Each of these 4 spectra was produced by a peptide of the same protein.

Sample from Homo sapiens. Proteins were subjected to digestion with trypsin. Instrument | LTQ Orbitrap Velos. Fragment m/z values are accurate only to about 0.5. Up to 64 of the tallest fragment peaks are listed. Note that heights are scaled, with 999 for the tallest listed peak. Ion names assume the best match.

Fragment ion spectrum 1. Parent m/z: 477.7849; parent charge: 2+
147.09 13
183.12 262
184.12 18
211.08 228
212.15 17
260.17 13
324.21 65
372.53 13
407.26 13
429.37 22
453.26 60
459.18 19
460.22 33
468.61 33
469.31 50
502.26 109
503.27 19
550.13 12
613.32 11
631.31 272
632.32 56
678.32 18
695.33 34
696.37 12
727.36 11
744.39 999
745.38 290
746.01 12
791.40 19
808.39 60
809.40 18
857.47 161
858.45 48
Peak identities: 147.09 y1 +K, 260.17 y2 +I, 502.26 y4 +NQ, 631.31 y5 +E, 744.39 y6 +L, 857.47 y7 +L, 429.37 y7^2, 211.08 b2 +PL, 324.21 b3 +L, 453.26 b4 +E, 695.33 b6 +NQ, 808.39 b7 +I, 183.12 a2, 468.61 precursor-H2O^2, 503.27 y4 isotope, 632.32 y5 isotope, 696.37 b6 isotope, 745.38 y6 isotope, 809.40 b7 isotope, 858.45 y7 isotope
Proposed sequence: PLLENQIK (0.99)

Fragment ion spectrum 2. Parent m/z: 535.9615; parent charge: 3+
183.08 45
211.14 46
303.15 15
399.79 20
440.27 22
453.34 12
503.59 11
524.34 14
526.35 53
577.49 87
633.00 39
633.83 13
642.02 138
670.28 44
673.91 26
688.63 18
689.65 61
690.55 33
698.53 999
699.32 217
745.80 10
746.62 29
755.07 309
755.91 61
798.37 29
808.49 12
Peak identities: 303.15 y2 +QR, 440.27 y3 +H, 670.28 y5 +ET, 798.37 y6 +K, 577.49 y9^2 +NQI, 642.02 y10^2 +E, 698.53 y11^2 +L, 755.07 y12^2 +L, 211.14 b2 +PL, 808.49 b7, 633.00 y10-H2O^2, 183.08 a2
Proposed sequence: PLLENQIKETHQR (0.99)

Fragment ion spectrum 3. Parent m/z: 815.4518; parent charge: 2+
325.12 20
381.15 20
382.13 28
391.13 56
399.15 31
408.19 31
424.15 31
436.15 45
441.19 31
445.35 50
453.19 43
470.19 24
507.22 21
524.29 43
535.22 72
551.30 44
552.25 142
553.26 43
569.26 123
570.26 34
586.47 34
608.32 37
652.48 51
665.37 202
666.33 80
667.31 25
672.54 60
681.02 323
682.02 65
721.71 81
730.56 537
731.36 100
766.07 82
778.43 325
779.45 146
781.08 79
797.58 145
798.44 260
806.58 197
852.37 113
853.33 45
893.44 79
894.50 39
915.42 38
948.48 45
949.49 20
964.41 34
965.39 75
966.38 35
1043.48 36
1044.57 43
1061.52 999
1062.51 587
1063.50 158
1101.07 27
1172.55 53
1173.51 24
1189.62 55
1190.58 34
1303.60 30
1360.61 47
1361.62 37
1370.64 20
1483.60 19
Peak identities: 445.35 y3 +K[+57.0215]IK, 608.32 y4 +Y, 665.37 y5 +G, 778.43 y6 +I, 893.44 y7 +D, 964.41 y8 +A, 1061.52 y9 +P, 1189.62 y10 +Q, 1303.60 y11 +N, 652.48 y11^2, 1360.61 y12 +G, 681.02 y12^2, 730.56 y13^2 +V, 766.07 y14^2 +A, 441.19 b5, 569.26 b6 +Q, 666.33 b7 +P, 852.37 b9 +AD, 965.39 b10 +I, 1370.64 b13 +GYK[+57.0215], 1483.60 b14 +I, 1043.48 y9-H2O, 1044.57 y9-NH3, 1172.55 y10-NH3, 424.15 b5-NH3, 551.30 b6-H2O, 552.25 b6-NH3, 948.48 b10-NH3, 806.58 precursor-H2O^2, 553.26 b6-NH3 isotope, 570.26 b6 isotope, 667.31 b7 isotope, 779.45 y6 isotope, 853.33 b9 isotope, 894.50 y7 isotope, 949.49 b10-NH3 isotope, 966.38 b10 isotope, 1062.51 y9 isotope, 1173.51 y10-NH3 isotope, 1190.58 y10 isotope, 1361.62 y12 isotope
Proposed sequence: VAVGNQPADIGYK[+57.0215]IK (0.90)

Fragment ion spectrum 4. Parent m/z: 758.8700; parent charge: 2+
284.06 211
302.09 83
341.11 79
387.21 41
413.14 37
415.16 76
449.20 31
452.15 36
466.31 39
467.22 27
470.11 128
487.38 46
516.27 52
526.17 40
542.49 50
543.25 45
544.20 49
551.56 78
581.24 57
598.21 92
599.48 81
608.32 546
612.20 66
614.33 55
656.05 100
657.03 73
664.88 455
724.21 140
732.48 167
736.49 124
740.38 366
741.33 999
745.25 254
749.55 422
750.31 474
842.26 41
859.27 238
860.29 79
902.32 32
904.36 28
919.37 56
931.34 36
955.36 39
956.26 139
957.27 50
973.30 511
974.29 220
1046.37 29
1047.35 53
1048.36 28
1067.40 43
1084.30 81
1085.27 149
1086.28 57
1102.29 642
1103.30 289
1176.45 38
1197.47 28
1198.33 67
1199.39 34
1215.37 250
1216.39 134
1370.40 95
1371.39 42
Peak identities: 341.11 y3 +GHK, 470.11 y4 +E, 598.21 y5 +Q, 745.25 y6 +F, 859.27 y7 +N, 973.30 y8 +N, 1102.29 y9 +E, 551.56 y9^2, 1215.37 y10 +I, 608.32 y10^2, 664.88 y11^2 +I, 302.09 b3 +STI, 415.16 b4 +I, 544.20 b5 +E, 919.37 b8 +NNF, 1047.35 b9 +Q, 1176.45 b10 +E, 1370.40 b12 +GH, 452.15 y4-H2O, 581.24 y5-NH3, 842.26 y7-NH3, 955.36 y8-H2O, 956.26 y8-NH3, 1084.30 y9-H2O, 1085.27 y9-NH3, 1197.47 y10-H2O, 526.17 b5-H2O, 902.32 b8-NH3, 387.21 a4, 516.27 a5, 284.06 y2 or b3-H2O, 749.55 precursor-H2O^2, 860.29 y7 isotope, 957.27 y8-NH3 isotope, 974.29 y8 isotope, 1048.36 b9 isotope, 1086.28 y9-NH3 isotope, 1103.30 y9 isotope, 1371.39 b12 isotope
Proposed sequence: STIIENNFQEGHK (0.99)

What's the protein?
Interferon-induced GTP-binding protein Mx1 (MX1, P20591).

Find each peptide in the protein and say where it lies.
VAVGNQPADIGYKIK (185-199), PLLENQIK (340-347), PLLENQIKETHQR (340-352), STIIENNFQEGHK (415-427).

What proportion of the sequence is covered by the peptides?
6% coverage, from 41 of 662 residues.